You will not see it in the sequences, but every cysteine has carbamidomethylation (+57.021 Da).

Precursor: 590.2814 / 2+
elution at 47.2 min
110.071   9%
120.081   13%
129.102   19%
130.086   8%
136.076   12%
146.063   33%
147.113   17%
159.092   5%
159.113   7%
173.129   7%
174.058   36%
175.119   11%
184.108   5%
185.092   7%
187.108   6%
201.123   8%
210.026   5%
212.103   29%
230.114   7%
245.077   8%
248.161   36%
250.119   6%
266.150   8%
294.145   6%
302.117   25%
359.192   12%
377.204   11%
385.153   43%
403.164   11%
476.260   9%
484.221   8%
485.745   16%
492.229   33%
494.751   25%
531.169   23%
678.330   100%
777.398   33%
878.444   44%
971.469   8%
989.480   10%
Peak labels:
mz,ion
129.102,y1-H2O
130.086,y1-NH3
146.063,a1
147.113,y1
159.113,int(VS-CO)
173.129,int(TV-CO)
174.058,b1
187.108,int(VS)
201.123,int(TV)
212.103,int(QT-H2O)
230.114,int(QT)
245.077,int(DE)
248.161,y2
302.117,b2
359.192,y3-H2O
377.204,y3
385.153,b3-H2O
403.164,b3
484.221,b4-H2O
492.229,y4
494.751,y9-H2O^2
678.330,y6
777.398,y7
878.444,y8
989.480,y9-NH3
Possible peptides: {"(ac)-MQTVSVDETK": "99%"}
Mods: acetylation on the N-terminus | Calculated monoisotopic mass: 1178.5489 Da | Backbone bonds with an ion: 8 of 9 | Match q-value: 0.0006 | Observed mass: 1178.548 Da

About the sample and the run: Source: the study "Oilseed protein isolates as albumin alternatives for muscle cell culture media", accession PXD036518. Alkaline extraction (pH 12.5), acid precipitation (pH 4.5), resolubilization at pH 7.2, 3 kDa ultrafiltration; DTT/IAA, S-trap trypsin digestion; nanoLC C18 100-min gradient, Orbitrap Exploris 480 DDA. Conditions of this sample: organism: Brassica napus; material: rapeseed protein isolate; extract: alkaline extraction, acid precipitation, soluble at pH 7.2, ultrafiltration 3 kDa. Digestion of the proteins employed trypsin. How were the spectra acquired? On Orbitrap Exploris 480, using HCD.